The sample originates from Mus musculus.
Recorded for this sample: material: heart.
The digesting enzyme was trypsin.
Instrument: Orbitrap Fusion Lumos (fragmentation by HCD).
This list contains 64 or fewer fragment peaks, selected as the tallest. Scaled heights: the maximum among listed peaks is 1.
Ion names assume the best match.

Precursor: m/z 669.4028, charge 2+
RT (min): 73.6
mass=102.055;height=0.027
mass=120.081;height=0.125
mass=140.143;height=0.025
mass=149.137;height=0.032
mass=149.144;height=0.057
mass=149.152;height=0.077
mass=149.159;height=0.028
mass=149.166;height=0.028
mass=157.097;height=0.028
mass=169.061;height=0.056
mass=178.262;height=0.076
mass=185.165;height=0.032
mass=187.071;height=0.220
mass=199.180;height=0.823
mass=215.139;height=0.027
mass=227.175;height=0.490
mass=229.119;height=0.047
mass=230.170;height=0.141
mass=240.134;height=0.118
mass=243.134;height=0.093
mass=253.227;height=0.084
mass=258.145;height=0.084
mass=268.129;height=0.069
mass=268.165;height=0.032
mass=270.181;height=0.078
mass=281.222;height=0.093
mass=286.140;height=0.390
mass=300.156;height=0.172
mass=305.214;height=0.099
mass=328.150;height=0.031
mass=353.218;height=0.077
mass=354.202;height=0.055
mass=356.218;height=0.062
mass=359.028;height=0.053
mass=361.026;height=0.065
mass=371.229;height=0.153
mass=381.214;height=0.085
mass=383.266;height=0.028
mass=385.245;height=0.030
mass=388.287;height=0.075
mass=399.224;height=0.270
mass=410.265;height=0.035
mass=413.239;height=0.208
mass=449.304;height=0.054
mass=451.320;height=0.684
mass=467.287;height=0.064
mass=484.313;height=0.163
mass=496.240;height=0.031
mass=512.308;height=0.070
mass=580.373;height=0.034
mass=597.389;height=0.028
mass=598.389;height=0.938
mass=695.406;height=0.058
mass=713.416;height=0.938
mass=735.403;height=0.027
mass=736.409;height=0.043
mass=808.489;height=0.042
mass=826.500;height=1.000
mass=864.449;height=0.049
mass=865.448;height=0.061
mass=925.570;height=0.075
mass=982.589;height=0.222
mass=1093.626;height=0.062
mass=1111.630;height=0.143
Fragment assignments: y1 at 451.32, y2 at 598.39, y3 at 713.42, y4 at 826.50, y5 at 925.57, y6 at 982.59, y7 at 1111.63, b2 at 227.18, b3 at 356.22, b4 at 413.24, b5 at 512.31, y3-H2O at 695.41, y4-H2O at 808.49, y7-H2O at 1093.63, a2 at 199.18, a4 at 385.25, a5 at 484.31, internal GV at 157.10, internal EG-H2O at 169.06, internal EG at 187.07, internal IE-CO at 215.14, internal LD at 229.12, internal IE at 243.13, internal EGV-H2O at 268.13, internal GVL at 270.18, internal EGV at 286.14, internal IEG at 300.16, internal IEGV at 399.22, immonium E at 102.06, immonium F at 120.08, whole tag at 305.21
Interpretation: LIEGVLDFK[+304.2071] (prob. 99%)
PTMs: a TMTpro tag on K9
Molecular formula: C57[13C]7H105N11[15N]2O17
Precursor mass error: -1.2 ppm
Source protein: Carnitine O-acetyltransferase (Crat, P47934)
Residues: 142-150
Species: Mus musculus
Residues the ladder does not order: none